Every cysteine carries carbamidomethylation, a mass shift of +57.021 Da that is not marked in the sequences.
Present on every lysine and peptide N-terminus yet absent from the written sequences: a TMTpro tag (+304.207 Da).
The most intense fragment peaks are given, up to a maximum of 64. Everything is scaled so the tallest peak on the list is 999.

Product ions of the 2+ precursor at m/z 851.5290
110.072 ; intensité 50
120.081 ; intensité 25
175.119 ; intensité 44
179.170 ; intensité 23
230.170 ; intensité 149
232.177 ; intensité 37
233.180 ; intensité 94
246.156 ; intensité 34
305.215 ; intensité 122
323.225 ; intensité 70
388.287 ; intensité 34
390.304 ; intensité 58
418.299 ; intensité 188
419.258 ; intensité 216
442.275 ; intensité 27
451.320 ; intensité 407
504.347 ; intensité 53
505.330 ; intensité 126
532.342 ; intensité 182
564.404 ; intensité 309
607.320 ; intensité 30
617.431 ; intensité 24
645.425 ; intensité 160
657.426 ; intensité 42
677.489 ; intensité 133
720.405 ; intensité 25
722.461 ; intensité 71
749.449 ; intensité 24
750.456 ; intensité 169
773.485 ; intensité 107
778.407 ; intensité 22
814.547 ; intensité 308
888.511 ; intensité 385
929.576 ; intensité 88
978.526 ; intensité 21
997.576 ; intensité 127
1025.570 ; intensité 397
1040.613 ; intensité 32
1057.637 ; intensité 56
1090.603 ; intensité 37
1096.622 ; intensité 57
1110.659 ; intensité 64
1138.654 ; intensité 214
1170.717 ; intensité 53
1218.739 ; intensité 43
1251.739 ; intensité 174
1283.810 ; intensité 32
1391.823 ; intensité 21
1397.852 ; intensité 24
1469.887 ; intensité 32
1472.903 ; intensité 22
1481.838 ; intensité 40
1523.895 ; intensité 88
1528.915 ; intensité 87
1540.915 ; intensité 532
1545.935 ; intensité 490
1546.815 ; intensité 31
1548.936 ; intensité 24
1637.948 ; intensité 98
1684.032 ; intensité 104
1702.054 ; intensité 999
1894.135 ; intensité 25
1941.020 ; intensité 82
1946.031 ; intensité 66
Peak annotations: y1 +K = 451.320, y2 +I = 564.404, y3 +I = 677.489, y4 +H = 814.547, y5 +D = 929.576, y6 +Q = 1057.637, y7 +L = 1170.717, y8 +L = 1283.810, b1 +N = 419.258, b2 +L = 532.342, b3 +L = 645.425, b4 +Q = 773.485, b5 +D = 888.511, b6 +H = 1025.570, b7 +I = 1138.654, b8 +I = 1251.739, y6-NH3 = 1040.613, a2 = 504.347, a3 = 617.431, a6 = 997.576, a7 = 1110.659, p = 1702.054, Imm-H = 110.072, whole tag = 305.215
Possible peptides:
#1 NLLQDHIIK 0.99
Elemental formula: C65[13C]14H134N16[15N]4O20
Calculated mass: 1701.0434 Da
Precursor error: +0.0 ppm
Intensity explained: 59%
Protein match: Transforming growth factor-beta-induced protein ig-h3 (TGFBI, A0A9F2KUR0)
Protein positions: 425-433

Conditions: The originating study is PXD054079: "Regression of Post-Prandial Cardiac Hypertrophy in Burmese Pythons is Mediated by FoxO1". Taxonomy: Python bivittatus. Recorded for this sample: material: heart ventricle tissue; mixed: pooled feeding timepoints (TMT multiplex). The digestion used trypsin. MS instrument: Q Exactive HF-X. Processing: isotope clusters collapsed and converted to charge 1; other peaks left as measured.